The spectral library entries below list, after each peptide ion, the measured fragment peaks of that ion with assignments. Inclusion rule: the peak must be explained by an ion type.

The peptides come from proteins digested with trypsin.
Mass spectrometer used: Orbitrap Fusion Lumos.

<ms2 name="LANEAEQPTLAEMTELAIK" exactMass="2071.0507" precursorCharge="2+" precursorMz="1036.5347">
<mz_array>157.131 185.129 282.145 299.171 312.190 315.130 329.146 331.234 411.191 428.218 444.172 444.319 494.264 499.250 512.270 611.273 934.499 1005.517 1316.707 1427.745 1573.833</mz_array>
<intensity_array>10 15 9 20 9 38 10 10 10 9 11 9 12 9 19 13 12 21 100 16 11</intensity_array>
<annotation>"a2+" "b2+" "b3-NH3+" "b3+" "internal PTL" "internal ANE" "internal AEQ" "y3+" "b4-NH3+" "b4+" "internal NEAE" "y4+" "y9-H2O++" "b5+" "internal PTLAE" "b6-NH3+" "y8+" "y9+" "y12+" "y13-NH3+" "y14+"</annotation>
</ms2>
Posterior probability: 0.99